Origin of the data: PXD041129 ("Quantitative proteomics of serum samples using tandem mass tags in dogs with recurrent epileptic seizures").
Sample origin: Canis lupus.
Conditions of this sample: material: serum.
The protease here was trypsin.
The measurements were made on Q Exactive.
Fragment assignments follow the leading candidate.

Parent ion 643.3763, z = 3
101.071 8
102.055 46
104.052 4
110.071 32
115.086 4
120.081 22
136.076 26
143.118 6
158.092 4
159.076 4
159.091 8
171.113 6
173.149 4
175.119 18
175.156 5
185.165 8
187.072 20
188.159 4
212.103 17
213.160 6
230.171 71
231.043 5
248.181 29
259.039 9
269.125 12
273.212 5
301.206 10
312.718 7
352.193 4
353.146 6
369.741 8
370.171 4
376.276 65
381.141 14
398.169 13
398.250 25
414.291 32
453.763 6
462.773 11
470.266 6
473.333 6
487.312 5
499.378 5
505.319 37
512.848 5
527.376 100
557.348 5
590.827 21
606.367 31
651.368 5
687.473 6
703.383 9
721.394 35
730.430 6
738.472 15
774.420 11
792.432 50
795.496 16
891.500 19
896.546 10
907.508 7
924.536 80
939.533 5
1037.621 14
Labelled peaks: 376.28: y1+ +K[TMT6plex], 505.32: y2+ +E, 606.37: y3+ +T, 721.39: y4+ +D, 792.43: y5+ +A, 891.50: y6+ +V, 301.21: b1+ +[TMT6plex]-A, 414.29: b2+ +I, 527.38: b3+ +L, 738.47: b5+ +PN, 795.50: b6+ +G, 924.54: b7+ +E, 1037.62: b8+ +I, 487.31: y2-H2O+, 703.38: y4-H2O+, 352.19: y4-H2O++, 774.42: y5-H2O+, 907.51: b7-NH3+, 273.21: a1+, 499.38: a3+, 896.55: a7+, 143.12: VA-CO internal, 159.08: GE-CO internal, 171.11: VA internal, 185.17: IV-CO internal, 187.07: GE internal, 212.10: PN internal, 213.16: IV internal, 269.13: PNG internal, 398.17: PNGE internal, 102.06: imm E, 230.17: intact tag
Top candidate: [TMT6plex]-AILPNGEIVADTEK[TMT6plex] - 99%
Chemical formula: C80[13C]8H148N18[15N]2O27; Monoisotopic mass: 1927.1032 Da; Mass error: +2.0 ppm; Bond coverage: 12 of 13; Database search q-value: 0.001; Observed mass: 1927.107 Da; Peptide ends: one end was not made by the enzyme